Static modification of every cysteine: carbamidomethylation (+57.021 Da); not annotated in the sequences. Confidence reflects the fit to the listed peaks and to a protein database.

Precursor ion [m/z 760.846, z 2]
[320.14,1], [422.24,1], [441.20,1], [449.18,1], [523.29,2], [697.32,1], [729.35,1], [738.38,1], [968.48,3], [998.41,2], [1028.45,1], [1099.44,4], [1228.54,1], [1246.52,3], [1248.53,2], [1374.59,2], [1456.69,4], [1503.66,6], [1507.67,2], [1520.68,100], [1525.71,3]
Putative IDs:
1) M[Dioxidation]REWFSETFQK (40%)
Neutral mass: 1519.677 Da
Annotation: 1520.68 [p]; 1099.44 [b8]; 1246.52 [b9]; 1374.59 [b10]; 998.41 [b7]; 523.29 [y4]; 422.24 [y3]; 449.18 [b3]; 320.14 [b2]

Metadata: The sample comes from Homo sapiens. For digestion, trypsin was used. The mass spectrometer used for acquisition was maXis.